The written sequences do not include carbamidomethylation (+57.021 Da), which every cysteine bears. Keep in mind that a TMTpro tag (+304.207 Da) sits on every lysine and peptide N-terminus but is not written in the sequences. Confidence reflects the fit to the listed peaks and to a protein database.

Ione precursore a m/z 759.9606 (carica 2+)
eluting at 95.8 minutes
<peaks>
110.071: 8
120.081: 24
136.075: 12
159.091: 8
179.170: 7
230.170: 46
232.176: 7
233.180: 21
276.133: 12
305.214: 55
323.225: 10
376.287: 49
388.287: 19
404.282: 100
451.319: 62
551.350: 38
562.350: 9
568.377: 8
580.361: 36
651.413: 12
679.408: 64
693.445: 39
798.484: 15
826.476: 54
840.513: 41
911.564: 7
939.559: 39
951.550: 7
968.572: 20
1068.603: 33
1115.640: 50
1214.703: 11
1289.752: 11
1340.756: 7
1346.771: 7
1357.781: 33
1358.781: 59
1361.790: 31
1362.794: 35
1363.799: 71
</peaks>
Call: VFQFLEK
Posterior probability: 98%
Lower-ranked matches: none in contention
Mods: only the fixed ones
Elemental formula: C61[13C]14H117N11[15N]4O17
Calculated mass: 1517.9103 Da
Share of listed intensity explained: 65%
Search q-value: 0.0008
Precursor neutral mass: 1517.907 Da
Order not shown by the fragments: none
Fragment assignments: 120.081 [immonium F]; 276.133 [int. FQ]; 305.214 [tag ion]; 376.287 [a1]; 404.282 [b1]; 451.319 [y1]; 551.350 [b2]; 562.350 [y2-H2O]; 580.361 [y2]; 651.413 [a3]; 679.408 [b3]; 693.445 [y3]; 798.484 [a4]; 826.476 [b4]; 840.513 [y4]; 911.564 [a5]; 939.559 [b5]; 951.550 [y5-NH3]; 968.572 [y5]; 1068.603 [b6]; 1115.640 [y6]

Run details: Sample species: Homo sapiens. Protease for the digest: trypsin. Precursors were fragmented using HCD; instrument: Orbitrap Exploris 480.